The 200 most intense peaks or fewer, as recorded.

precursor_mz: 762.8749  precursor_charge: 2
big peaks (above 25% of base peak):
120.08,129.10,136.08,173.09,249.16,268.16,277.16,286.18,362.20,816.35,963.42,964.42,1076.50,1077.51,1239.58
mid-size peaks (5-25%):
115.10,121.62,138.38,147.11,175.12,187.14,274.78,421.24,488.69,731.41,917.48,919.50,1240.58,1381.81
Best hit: ATIYLFGSM(diox)FNTK
How sure: strong
Could also be: none in contention
PTMs: dioxidation on M9 | Chemical formula: C70H105N15O21S | Mass error: +1.5 ppm | Backbone bonds with an ion: 7 of 12 | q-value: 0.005 | Protein match: LTD domain-containing protein (ASPBRDRAFT_61553, A0A1L9V2F2) | Protein's organism: Aspergillus brasiliensis | Observed mass: 1523.735 Da
Peaks accounted for: 120.08 (immonium F), 129.10 (y_1-H2O), 136.08 (immonium Y), 147.11 (y_1), 173.09 (b_2), 249.16 (internal-IY-CO), 268.16 (b_3-H2O), 277.16 (internal-IY), 286.18 (b_3), 362.20 (y_3), 816.35 (y_7), 963.42 (y_8), 964.42 (y_8 M+1), 1076.50 (y_9), 1077.51 (y_9 M+1), 1239.58 (y_10), 1240.58 (y_10 M+1)

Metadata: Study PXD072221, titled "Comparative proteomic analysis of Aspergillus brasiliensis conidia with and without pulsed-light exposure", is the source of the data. organism=Aspergillus brasiliensis CBS 101740. Sample details: strain: CBS 101740; material: conidia; treatment: pulsed light; dose: 1.24 J/cm2. The peptides come from proteins digested with trypsin. Tandem mass spectra were obtained on Q Exactive HF.